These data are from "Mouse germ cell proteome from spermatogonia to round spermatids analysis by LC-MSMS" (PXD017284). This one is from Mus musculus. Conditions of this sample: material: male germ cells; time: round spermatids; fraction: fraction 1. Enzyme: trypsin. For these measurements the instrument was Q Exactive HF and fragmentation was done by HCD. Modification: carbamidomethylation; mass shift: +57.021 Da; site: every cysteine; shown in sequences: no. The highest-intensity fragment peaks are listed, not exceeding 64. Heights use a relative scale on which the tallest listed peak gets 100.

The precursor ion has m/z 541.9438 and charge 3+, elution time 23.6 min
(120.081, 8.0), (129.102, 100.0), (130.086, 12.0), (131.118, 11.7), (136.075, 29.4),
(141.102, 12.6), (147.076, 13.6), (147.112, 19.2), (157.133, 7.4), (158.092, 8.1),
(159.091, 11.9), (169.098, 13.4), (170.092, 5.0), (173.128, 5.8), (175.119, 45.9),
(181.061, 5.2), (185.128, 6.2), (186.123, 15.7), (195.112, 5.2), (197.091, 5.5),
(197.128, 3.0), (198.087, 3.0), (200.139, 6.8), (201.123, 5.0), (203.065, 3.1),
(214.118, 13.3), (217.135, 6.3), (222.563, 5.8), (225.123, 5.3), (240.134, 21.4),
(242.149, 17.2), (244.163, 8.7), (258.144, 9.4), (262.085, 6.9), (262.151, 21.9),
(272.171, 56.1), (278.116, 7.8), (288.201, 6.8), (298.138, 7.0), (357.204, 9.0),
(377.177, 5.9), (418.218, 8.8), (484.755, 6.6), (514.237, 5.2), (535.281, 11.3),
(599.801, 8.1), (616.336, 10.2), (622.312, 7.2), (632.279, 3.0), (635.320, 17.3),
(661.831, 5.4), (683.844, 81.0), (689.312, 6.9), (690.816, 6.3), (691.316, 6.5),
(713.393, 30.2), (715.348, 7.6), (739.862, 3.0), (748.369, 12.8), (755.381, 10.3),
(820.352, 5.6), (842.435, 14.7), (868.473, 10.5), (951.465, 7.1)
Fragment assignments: {"y1 +R": 175.119, "y3 +GW": 418.218, "y6 +PAE": 715.348, "y8^2+ +PR": 484.755, "y9^2+ +T": 535.281, "y10^2+ +E": 599.801, "y11^2+ +A": 635.320, "y12^2+ +P": 683.844, "y13^2+ +E": 748.369, "b2 +KE": 258.144, "y1-17": 158.092, "b2-18": 240.134, "b3-18^2+": 169.098, "int(EPA)": 298.138, "immonium W": 159.091}
Proposed peptide: KEPAETPRPAEGWR - 99%
Molecular formula: C71H110N22O22
Calculated monoisotopic mass: 1622.8165 Da
Bonds covered: 9 of 13
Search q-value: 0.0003
Protein: Msx2-interacting protein (Spen, Q62504)
Residues: 1987-2000
Taxon: Mus musculus